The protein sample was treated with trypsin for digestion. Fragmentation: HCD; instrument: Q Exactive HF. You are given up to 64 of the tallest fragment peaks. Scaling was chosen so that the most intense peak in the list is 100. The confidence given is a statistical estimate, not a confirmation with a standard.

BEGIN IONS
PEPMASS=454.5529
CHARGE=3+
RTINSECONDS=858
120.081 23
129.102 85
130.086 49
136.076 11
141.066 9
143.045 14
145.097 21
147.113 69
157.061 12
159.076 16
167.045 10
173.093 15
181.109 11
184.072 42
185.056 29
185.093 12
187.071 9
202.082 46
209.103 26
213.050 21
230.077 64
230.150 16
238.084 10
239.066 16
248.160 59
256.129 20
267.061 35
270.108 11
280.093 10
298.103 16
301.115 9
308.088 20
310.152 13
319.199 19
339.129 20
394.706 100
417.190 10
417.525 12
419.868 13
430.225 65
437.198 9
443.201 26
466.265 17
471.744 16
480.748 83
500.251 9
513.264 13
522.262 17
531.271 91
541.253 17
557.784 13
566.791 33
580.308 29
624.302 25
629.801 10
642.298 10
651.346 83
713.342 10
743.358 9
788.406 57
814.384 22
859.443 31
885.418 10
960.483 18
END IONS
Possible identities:
1. NDATTAHANFATK	high, 99%
Monoisotopic mass: 1360.6371 Da | Backbone bonds with an ion: 12 of 12 | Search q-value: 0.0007 | Precursor neutral mass: 1360.637 Da | Residues whose order the peaks leave open: none
Ion assignments: 120.081 = Imm-F | 129.102 = y1-H2O | 130.086 = y1-NH3 | 145.097 = internal-AT-CO | 147.113 = y1 | 159.076 = internal-DA-CO | 173.093 = internal-AT | 181.109 = internal-AH-CO | 187.071 = internal-DA | 202.082 = a2 | 209.103 = internal-AH | 213.050 = b2-NH3 | 230.077 = b2 | 230.150 = y2-H2O | 248.160 = y2 | 301.115 = b3 | 310.152 = internal-TAH | 319.199 = y3 | 394.706 = y7++ | 430.225 = y8++ | 466.265 = y4 | 471.744 = y9-H2O++ | 480.748 = y9++ | 522.262 = y10-H2O++ | 531.271 = y10++ | 557.784 = y11-H2O++ | 566.791 = y11++ | 580.308 = y5 | 624.302 = y12++ | 651.346 = y6 | 788.406 = y7 | 859.443 = y8 | 960.483 = y9